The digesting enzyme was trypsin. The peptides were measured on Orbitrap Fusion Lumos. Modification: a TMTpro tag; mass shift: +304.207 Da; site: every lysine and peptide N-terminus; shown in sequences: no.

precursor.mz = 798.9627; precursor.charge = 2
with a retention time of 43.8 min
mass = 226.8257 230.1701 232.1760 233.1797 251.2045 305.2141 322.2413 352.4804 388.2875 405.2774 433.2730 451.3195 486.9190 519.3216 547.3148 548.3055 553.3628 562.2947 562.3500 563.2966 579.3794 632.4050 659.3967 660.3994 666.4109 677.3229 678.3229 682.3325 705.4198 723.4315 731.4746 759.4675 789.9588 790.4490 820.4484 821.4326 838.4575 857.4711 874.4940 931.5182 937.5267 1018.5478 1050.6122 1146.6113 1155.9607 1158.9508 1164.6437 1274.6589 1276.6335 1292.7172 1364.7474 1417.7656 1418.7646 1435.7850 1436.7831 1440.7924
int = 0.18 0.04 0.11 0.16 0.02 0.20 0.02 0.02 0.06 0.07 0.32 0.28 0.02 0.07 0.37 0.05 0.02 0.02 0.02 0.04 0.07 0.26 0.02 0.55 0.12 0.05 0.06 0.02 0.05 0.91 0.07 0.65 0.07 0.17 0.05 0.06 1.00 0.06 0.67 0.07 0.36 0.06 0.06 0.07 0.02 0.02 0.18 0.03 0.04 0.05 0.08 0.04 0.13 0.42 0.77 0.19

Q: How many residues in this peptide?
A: 9 residues long.

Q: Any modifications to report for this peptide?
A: Reportable modification: yes; deamidation on N5.

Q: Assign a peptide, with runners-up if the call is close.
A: QNIVN(+0.98)GSQK, very high, 99%

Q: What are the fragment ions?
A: 305.2141 -> cleaved tag; 405.2774 -> a(1); 433.2730 -> b(1); 451.3195 -> y(1); 519.3216 -> a(2); 547.3148 -> b(2); 562.3500 -> y(2)-NH3; 579.3794 -> y(2); 632.4050 -> a(3); 660.3994 -> b(3); 666.4109 -> y(3); 705.4198 -> y(4)-H2O; 723.4315 -> y(4); 731.4746 -> a(4); 759.4675 -> b(4); 789.9588 -> precursor-H2O²⁺; 790.4490 -> precursor-NH3²⁺; 820.4484 -> y(5)-H2O; 821.4326 -> y(5)-NH3; 838.4575 -> y(5); 857.4711 -> b(5)-NH3; 874.4940 -> b(5); 931.5182 -> b(6); 937.5267 -> y(6); 1018.5478 -> b(7); 1050.6122 -> y(7); 1146.6113 -> b(8); 1164.6437 -> y(8)

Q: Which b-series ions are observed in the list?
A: b1, b2, b3, b4, b5, b6, b7 and b8.

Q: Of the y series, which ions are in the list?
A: y1, y2, y3, y4, y5, y6, y7 and y8.

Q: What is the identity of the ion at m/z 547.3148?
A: The ion at m/z 547.3148 is b(2), corresponding to the first 2 residues (QN), charge 1+.

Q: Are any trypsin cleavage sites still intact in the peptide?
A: Missed cleavages: none.